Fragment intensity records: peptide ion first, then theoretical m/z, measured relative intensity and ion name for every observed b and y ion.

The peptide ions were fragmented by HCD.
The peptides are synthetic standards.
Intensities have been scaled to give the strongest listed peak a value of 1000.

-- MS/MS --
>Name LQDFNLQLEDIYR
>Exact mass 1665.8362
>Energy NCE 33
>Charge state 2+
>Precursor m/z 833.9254
MZ	height	ion
175.119	542	y1
242.150	604	b2
338.182	238	y2
357.177	638	b3
451.266	677	y3
566.293	452	y4
695.336	492	y5
808.420	1000	y6
936.479	882	y7
1049.563	788	y8
1163.605	841	y9
1310.674	473	y10
1425.701	951	y11

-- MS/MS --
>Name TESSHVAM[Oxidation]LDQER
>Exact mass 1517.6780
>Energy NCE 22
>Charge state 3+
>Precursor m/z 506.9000
MZ	height	ion
175.119	11	y1
231.098	278	b2
271.614	6	b5^2+
274.127	3	y4^2+
304.162	12	y2
318.130	8	b3
321.148	13	b6^2+
330.669	11	y5^2+
356.667	23	b7^2+
404.187	23	y6^2+
430.184	54	b8^2+
432.220	52	y3
439.705	18	y7^2+
486.726	12	b9^2+
489.240	15	y8^2+
542.221	19	b5
544.240	30	b10^2+
547.247	78	y4
557.769	41	y9^2+
601.285	38	y10^2+
608.269	4	b11^2+
641.289	14	b6
644.801	1000	y11^2+
660.331	61	y5
672.790	6	b12^2+
709.322	113	y12^2+
712.326	15	b7
807.367	29	y6
859.361	21	b8
878.404	42	y7

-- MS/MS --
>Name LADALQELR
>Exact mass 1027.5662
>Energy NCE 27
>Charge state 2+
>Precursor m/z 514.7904
MZ	height	ion
175.119	74	y1
185.128	556	b2
273.156	5	y4^2+
288.203	114	y2
300.155	369	b3
329.698	37	y5^2+
365.216	12	y6^2+
371.193	207	b4
417.246	159	y3
422.730	30	y7^2+
458.248	27	y8^2+
484.277	60	b5
545.304	497	y4
612.335	12	b6
658.388	374	y5
729.425	264	y6
741.378	11	b7
844.452	1000	y7
854.462	6	b8
915.489	303	y8

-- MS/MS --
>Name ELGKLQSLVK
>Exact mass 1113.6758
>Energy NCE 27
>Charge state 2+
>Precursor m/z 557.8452
MZ	height	ion
147.113	753	y1
243.134	241	b2
246.181	349	y2
300.155	37	b3
359.265	52	y3
378.716	7	b7^2+
408.271	98	y7^2+
428.250	76	b4
435.258	35	b8^2+
436.782	1000	y8^2+
446.297	244	y4
484.792	13	b9^2+
493.324	662	y9^2+
541.334	130	b5
574.356	381	y5
669.393	79	b6
687.440	891	y6
756.425	60	b7
815.535	121	y7
869.509	195	b8
872.556	991	y8
968.578	249	b9
985.640	9	y9

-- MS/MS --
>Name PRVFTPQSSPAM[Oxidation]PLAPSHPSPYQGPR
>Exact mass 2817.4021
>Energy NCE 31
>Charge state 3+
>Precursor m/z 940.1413
MZ	height	ion
175.119	35	y1
254.161	46	b2
272.172	21	y2
329.193	41	y3
353.230	13	b3
359.188	31	y6^2+
413.732	26	b7^2+
451.230	24	y8^2+
457.248	18	b8^2+
457.252	18	y4
500.298	37	b4
500.764	26	b9^2+
519.759	103	y9^2+
549.291	27	b10^2+
563.275	22	y10^2+
584.809	131	b11^2+
601.346	137	b5
611.802	316	y11^2+
647.320	112	y12^2+
658.327	169	b12^2+
706.853	42	b13^2+
717.368	116	y6
752.389	161	y14^2+
763.395	48	b14^2+
798.914	45	b15^2+
804.400	77	y7
825.906	16	y15^2+
826.457	74	b7
901.453	1000	y8
909.951	31	y17^2+
913.489	118	b8
959.486	20	b18^2+
1000.521	171	b9
1038.512	85	y9
1125.544	57	y10
1168.611	92	b11
1222.596	652	y11
1293.633	147	y12
1315.646	126	b12
1406.718	31	y13
1503.770	132	y14
1525.783	19	b14
1596.820	64	b15

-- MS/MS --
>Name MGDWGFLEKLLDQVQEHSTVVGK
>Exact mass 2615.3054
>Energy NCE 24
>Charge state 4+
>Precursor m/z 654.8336
MZ	height	ion
189.069	84	b2
204.134	24	y2
304.096	94	b3
490.175	21	b4
542.293	18	y10^2+
603.995	13	y16^3+
606.323	76	y11^2+
641.690	40	y17^3+
663.836	72	y12^2+
690.713	45	y18^3+
703.345	16	b12^2+
709.720	242	y19^3+
720.378	63	y13^2+
727.410	28	y7
771.746	227	y20^3+
776.920	28	y14^2+
807.349	15	b7
810.088	270	y21^3+
829.096	1000	y22^3+
840.968	19	y15^2+

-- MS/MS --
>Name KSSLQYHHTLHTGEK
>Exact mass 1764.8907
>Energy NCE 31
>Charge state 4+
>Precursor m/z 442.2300
MZ	height	ion
147.113	519	y1
167.092	48	y3^2+
216.134	49	b2
217.616	26	y4^2+
276.155	107	y2
286.145	286	y5^2+
303.166	27	b3
308.163	20	y8^3+
333.177	425	y3
342.687	18	y6^2+
353.849	77	y9^3+
354.190	53	b6^2+
393.211	105	y7^2+
416.250	86	b4
422.719	52	b7^2+
434.225	1000	y4
450.890	30	y11^3+
461.741	370	y8^2+
488.585	144	y12^3+
491.249	117	b8^2+
497.588	45	b13^3+
517.595	193	y13^3+
530.270	406	y9^2+
540.602	341	b14^3+
541.773	119	b9^2+
544.309	52	b5
546.606	479	y14^3+
571.283	382	y5
611.802	415	y10^2+
675.831	342	y11^2+
684.367	146	y6
707.372	72	b6
732.373	448	y12^2+
775.889	148	y13^2+
785.415	249	y7
844.431	85	b7
922.474	281	y8
1059.533	60	y9

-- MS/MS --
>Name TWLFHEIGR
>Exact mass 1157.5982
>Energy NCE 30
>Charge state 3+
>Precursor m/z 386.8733
MZ	height	ion
175.119	56	y1
232.140	87	y2
288.134	89	b2
306.167	1000	y5^2+
345.224	242	y3
379.701	277	y6^2+
401.218	8	b3
436.243	182	y7^2+
464.240	7	b7^2+
474.267	564	y4
529.283	39	y8^2+
611.326	480	y5
758.394	271	y6
871.478	53	y7

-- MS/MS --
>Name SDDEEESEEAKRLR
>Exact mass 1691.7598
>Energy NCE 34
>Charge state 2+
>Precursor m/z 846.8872
MZ	height	ion
175.119	316	y1
203.066	85	b2
288.203	96	y2
318.093	140	b3
444.304	30	y3
447.136	95	b4
451.264	37	y7^2+
494.780	292	y8^2+
559.302	252	y9^2+
572.399	25	y4
576.178	61	b5
623.823	257	y10^2+
643.436	91	y5
688.344	762	y11^2+
705.221	35	b6
745.858	1000	y12^2+
772.479	87	y6
901.521	44	y7
988.553	84	y8
1117.596	36	y9
1405.571	46	b12
1518.655	47	b13